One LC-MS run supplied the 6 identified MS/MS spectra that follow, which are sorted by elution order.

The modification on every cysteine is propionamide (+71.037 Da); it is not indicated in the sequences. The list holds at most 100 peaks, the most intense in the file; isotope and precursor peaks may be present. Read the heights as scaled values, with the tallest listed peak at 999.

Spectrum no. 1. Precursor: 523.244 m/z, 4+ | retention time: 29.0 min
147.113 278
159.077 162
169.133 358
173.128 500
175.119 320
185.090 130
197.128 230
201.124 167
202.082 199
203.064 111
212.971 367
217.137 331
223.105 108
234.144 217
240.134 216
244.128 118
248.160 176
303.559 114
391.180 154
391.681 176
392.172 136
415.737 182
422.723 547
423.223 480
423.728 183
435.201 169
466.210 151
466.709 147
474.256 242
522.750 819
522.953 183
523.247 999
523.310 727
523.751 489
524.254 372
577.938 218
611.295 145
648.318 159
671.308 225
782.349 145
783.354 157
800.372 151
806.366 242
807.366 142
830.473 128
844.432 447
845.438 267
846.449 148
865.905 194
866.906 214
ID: ASNSPDVCHDYEVKPETK
Confidence in the match: 90%
Molecular formula: C88H136N24O33S
Share of listed intensity explained: 20%
Explained peaks: y1 (147.113) | y2 (248.160) | y4 (474.256) | y7 (830.473) | y7^2+ (415.737) | y14^2+ (865.905) | b2 (159.077) | b7 (671.308) | prec^4+ (523.247)

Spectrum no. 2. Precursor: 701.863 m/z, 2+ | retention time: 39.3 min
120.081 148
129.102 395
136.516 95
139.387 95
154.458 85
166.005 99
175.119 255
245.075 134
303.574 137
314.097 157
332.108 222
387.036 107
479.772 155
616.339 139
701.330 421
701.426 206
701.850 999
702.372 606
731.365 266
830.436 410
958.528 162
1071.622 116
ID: DESLKVDEQLAR
Confidence in the match: 99%
Molecular formula: C58H99N17O23
Share of listed intensity explained: 37%
Explained peaks: y1 (175.119) | y5 (616.339) | y6 (731.365) | y7 (830.436) | y8 (958.528) | y8^2+ (479.772) | y9 (1071.622) | b2 (245.075) | b3 (332.108) | b3-18 (314.097)

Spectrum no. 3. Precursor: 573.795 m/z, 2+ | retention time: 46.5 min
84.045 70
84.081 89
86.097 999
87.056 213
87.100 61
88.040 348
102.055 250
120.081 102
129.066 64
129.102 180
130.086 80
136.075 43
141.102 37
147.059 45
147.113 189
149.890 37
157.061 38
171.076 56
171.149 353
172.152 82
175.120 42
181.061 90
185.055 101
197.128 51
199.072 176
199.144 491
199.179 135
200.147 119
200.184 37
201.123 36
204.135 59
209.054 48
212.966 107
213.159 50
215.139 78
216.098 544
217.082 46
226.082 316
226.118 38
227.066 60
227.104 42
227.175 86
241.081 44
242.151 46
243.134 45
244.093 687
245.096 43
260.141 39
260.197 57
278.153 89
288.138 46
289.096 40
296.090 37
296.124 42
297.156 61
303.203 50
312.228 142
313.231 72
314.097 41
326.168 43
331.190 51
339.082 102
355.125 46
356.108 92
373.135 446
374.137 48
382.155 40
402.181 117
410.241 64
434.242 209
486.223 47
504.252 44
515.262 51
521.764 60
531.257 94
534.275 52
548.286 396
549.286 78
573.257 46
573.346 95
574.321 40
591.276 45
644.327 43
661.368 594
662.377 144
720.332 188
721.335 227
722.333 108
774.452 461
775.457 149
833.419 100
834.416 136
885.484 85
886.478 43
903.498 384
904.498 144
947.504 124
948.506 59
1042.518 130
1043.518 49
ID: NEEILNCLK
Confidence in the match: 99%
Molecular formula: C48H83N13O17S
Share of listed intensity explained: 61%
Explained peaks: y1 (147.113) | y2 (260.197) | y3 (434.242) | y4 (548.286) | y5 (661.368) | y5^2+ (331.190) | y6 (774.452) | y7 (903.498) | b2 (244.093) | b3 (373.135) | b4 (486.223) | y1-18 (129.102) | y1-17 (130.086) | y4-17 (531.257) | y7-18 (885.484) | b2-18 (226.082) | b2-17 (227.066) | b3-18 (355.125) | b3-17 (356.108) | a1 (87.056) | a2 (216.098) | int. IL-28 (199.179) | int. EI-28 (215.139) | int. IL (227.175) | int. EI (243.134) | int. CL-28 (260.141) | int. CL (288.138) | int. NC (289.096) | int. LNC (402.181) | int. ILNC (515.262) | immonium E-18 (84.045) | immonium K-17 (84.081) | immonium L/I (86.097) | immonium E (102.055) | immonium L/I isotope (87.100) | int. IL-28 isotope (200.184) | b2 isotope (245.096) | b3 isotope (374.137) | y4 isotope (549.286) | y5 isotope (662.377) | y6 isotope (775.457) | y7 isotope (904.498)
Further peaks fit a co-eluting peptide: VVLLGEGCVGK/2 at m/z 572.82, with b2 (199.144) | y2 (204.135) | y3 (303.203) | b3 (312.228) | y5 (534.275) | y7 (720.332) | y8 (833.419)

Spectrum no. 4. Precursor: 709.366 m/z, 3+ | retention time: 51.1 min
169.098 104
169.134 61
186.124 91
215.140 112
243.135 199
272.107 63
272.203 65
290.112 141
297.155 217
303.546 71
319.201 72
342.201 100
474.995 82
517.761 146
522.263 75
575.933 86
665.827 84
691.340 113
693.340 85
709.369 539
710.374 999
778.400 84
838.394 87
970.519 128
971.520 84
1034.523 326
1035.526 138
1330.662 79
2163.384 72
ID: LEVAASPGAPAQPVAM[+15.9949]SLSADK
Confidence in the match: 90%
Molecular formula: C91H152N24O32S
Share of listed intensity explained: 44%
Explained peaks: y8 (838.394) | y10 (1034.523) | y10^2+ (517.761) | y13 (1330.662) | y13^2+ (665.827) | y16^2+ (778.400) | b2 (243.135) | b3 (342.201) | y10-64 (970.519) | a2 (215.140) | int. AP (169.098) | int. PAQ (297.155) | int. PGAPAQ (522.263) | y10-64 isotope (971.520) | y10 isotope (1035.526)

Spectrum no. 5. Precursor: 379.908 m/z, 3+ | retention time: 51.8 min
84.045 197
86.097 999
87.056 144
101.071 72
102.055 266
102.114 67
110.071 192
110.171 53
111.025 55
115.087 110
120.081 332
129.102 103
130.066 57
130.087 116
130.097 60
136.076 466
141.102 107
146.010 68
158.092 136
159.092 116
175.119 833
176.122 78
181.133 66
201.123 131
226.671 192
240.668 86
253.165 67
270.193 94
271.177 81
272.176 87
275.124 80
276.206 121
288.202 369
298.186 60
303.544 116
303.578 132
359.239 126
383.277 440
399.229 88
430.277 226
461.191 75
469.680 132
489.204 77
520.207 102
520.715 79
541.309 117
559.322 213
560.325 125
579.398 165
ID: LRLPVEAALR
Confidence in the match: 99%
Molecular formula: C51H92N16O13
Share of listed intensity explained: 56%
Explained peaks: y1 (175.119) | y2 (288.202) | y3 (359.239) | y4 (430.277) | y5 (559.322) | b2 (270.193) | b3 (383.277) | b4^2+ (240.668) | b5 (579.398) | y1-17 (158.092) | y2-17 (271.177) | y5-18 (541.309) | b2-17 (253.165) | immonium E-18 (84.045) | immonium L/I (86.097) | immonium E (102.055) | y1 isotope (176.122) | y5 isotope (560.325)

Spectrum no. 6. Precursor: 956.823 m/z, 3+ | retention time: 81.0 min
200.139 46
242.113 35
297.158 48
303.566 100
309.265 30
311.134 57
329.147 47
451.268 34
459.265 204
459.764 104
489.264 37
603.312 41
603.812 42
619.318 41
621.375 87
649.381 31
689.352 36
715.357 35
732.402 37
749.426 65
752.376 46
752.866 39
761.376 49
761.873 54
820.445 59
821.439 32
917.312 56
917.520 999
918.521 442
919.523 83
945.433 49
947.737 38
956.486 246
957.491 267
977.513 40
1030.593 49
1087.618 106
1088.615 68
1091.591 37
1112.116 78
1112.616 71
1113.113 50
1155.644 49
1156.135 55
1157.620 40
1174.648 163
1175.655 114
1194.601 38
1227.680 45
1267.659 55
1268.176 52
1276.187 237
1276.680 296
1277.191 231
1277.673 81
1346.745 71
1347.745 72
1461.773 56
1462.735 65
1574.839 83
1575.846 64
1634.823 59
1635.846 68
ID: GMEPGSSPLTTHVLDTASGLPAQGLYLR
Confidence in the match: 90%
Molecular formula: C125H202N34O41S
Share of listed intensity explained: 70%
Explained peaks: y3 (451.268) | y5 (621.375) | y6 (749.426) | y8 (917.520) | y8^2+ (459.265) | y9 (1030.593) | y10 (1087.618) | y11 (1174.648) | y13 (1346.745) | y14 (1461.773) | y15 (1574.839) | y21^2+ (1112.116) | y22^2+ (1155.644) | y25^2+ (1276.187) | b15^2+ (761.873) | y6-17 (732.402) | y11-17 (1157.620) | y12-18 (1227.680) | y25-17^2+ (1267.659) | b15-18^2+ (752.866) | int. PGS (242.113) | int. PAQ (297.158) | int. PGSS (329.147) | y8^2+ isotope (459.764) | y8 isotope (918.521) | y8 2nd isotope (919.523) | y10 isotope (1088.615) | y21^2+ isotope (1112.616) | y21^2+ 2nd isotope (1113.113) | y11 isotope (1175.655) | y25^2+ isotope (1276.680) | y25^2+ 2nd isotope (1277.191) | y13 isotope (1347.745) | y15 isotope (1575.846)

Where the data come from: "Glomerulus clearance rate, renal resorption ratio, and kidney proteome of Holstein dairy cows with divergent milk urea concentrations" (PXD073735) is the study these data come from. The material is from Bos taurus. Sample conditions: strain: German Holstein; material: kidney cortex and medulla; medium: total mixed ration, 15% crude protein. Digestion protease: trypsin. Source instrument: Q Exactive HF.